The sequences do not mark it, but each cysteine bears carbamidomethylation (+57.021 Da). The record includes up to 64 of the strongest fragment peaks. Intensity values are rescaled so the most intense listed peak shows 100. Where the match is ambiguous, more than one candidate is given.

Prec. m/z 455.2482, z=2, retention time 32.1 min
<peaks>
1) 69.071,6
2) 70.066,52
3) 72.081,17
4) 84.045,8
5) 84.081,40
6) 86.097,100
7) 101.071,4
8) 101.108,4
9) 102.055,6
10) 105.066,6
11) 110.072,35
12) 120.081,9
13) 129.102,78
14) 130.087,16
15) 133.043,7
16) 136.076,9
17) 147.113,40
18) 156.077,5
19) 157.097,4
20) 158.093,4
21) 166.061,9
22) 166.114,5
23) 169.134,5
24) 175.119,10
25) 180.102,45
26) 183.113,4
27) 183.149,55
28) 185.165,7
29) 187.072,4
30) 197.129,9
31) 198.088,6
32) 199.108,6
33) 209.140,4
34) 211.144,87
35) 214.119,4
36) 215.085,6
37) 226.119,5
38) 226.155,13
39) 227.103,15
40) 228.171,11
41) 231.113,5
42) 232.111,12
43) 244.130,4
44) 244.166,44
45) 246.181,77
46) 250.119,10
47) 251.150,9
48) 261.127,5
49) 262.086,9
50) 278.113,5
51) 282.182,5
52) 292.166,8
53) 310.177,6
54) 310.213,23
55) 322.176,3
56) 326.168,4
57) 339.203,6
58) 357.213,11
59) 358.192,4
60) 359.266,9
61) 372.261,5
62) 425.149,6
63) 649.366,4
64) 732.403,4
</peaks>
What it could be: {"IM(ox)NYKPK": "tentative"}
Labelled peaks: 147.11 y1, 244.17 y2, 372.26 y3, 649.37 y5, 261.13 b2, 129.10 y1-H2O, 130.09 y1-NH3, 226.16 y2-H2O, 732.40 y6-CH4SO, 197.13 b2-CH4SO, 425.15 M(ox)NY internal, 70.07 Imm-P, 84.08 Imm-K-NH3, 86.10 Imm-L/I, 101.11 Imm-K, 136.08 Imm-Y

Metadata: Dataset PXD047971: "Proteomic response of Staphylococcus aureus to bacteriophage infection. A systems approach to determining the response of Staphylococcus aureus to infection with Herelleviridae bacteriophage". Material from Staphylococcus aureus was analysed. Experimental condition: strain: SA191REV (sequence type 239); material: cells; medium: LB. Protease used: trypsin. The mass spectrometer used for acquisition was Q Exactive HF.